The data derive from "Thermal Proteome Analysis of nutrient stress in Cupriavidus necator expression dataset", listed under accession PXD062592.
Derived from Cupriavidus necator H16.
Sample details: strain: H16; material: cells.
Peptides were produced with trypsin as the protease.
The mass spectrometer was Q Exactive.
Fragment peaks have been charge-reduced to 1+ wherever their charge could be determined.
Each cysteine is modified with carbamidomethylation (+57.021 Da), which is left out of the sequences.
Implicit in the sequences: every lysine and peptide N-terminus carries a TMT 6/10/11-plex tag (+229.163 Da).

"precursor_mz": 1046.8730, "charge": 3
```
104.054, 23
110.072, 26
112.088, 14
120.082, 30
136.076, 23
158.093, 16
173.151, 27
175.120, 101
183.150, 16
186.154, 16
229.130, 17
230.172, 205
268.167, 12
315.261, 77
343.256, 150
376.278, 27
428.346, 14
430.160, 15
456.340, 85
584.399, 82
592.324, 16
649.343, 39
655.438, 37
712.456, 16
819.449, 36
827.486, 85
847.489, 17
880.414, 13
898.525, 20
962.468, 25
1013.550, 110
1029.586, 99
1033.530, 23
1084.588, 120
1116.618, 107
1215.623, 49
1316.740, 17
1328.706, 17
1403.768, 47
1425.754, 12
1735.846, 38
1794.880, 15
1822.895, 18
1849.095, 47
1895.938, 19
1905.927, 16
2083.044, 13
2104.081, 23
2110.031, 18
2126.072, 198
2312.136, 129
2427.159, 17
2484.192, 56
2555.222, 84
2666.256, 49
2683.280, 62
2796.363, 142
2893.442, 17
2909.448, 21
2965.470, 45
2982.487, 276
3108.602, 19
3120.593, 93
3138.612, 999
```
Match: no peptide assigned
Neutral mass: 3137.597 Da